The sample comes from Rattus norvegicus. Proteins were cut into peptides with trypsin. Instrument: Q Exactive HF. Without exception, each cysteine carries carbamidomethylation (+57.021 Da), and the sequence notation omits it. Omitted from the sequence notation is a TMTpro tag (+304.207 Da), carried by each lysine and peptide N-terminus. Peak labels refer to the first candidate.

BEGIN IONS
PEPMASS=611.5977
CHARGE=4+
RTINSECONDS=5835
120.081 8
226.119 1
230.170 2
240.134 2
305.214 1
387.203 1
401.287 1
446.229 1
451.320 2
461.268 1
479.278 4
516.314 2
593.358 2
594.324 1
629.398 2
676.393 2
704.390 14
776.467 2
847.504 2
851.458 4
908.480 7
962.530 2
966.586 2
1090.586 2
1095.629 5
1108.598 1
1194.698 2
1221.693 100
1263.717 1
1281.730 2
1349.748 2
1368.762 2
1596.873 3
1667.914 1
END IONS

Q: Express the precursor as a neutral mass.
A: Take the m/z, subtract 1.00728, multiply what remains by 4, and you get 2442.362 Da.

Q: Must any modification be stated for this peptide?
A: None to report.

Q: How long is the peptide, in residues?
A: 16 residues in total.

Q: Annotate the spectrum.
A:
m/z 401.287: y3 +LIR
m/z 516.314: y4 +D
m/z 629.398: y5 +L
m/z 776.467: y6 +F
m/z 847.504: y7 +A
m/z 962.530: y8 +D
m/z 966.586: b3 +KND
m/z 1095.629: b4 +E
m/z 1194.698: b5 +V
m/z 1281.730: b6 +S
m/z 1368.762: b7 +S
m/z 1596.873: b9 +LD
m/z 1667.914: b10 +A
m/z 1263.717: b6-H2O
m/z 120.081: imm. F
m/z 305.214: whole tag

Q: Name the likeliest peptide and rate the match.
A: KNDEVSSLDAFLDLIR - almost certain

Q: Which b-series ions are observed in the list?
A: b3, b4, b5, b6, b7, b9 and b10.

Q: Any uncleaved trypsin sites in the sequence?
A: n = 1; after K1.

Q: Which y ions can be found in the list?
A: y3, y4, y5, y6, y7 and y8.

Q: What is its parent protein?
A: Excitatory amino acid transporter 2 (Slc1a2, P31596), residues 158 to 173; the same sequence is also encoded elsewhere (other genes: 3).